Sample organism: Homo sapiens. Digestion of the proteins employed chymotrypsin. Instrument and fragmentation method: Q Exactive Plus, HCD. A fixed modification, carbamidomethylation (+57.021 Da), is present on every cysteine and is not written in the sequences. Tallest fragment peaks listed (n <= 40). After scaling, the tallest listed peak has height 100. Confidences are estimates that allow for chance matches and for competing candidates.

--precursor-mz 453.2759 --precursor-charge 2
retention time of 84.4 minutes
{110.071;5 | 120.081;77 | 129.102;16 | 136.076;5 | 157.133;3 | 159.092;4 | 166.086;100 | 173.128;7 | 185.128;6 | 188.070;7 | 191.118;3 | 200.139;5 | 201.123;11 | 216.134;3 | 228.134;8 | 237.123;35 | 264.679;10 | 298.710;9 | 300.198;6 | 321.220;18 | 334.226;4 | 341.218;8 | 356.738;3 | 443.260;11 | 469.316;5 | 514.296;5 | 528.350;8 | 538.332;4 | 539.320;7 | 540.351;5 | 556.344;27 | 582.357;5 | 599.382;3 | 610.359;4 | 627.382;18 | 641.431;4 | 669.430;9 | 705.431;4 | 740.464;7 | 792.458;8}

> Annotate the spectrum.
immonium F 120.081
LA-CO internal 157.133
y1 166.086
a2 173.128
LA internal 185.128
NI-CO internal 200.139
b2 201.123
SK internal 216.134
NI internal 228.134
y2 237.123
NIL internal 341.218
b4 443.260
KNIL internal 469.316
a5 528.350
b5-H2O 538.332
b5-NH3 539.320
b5 556.344
a6 641.431
b6 669.430
y6 705.431
b7 740.464
y7 792.458

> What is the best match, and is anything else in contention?
LSKNILAF
Assignment confidence: 0.99

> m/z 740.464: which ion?
m/z 740.464 is identified as b7, representing the first 7 residues (LSKNILA), charge 1+.

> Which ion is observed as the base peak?
Ion y1 is the peak at m/z 166.086: the last residue (F), charge 1+.

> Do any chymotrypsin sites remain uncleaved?
Yes, 2: after L1 and L6.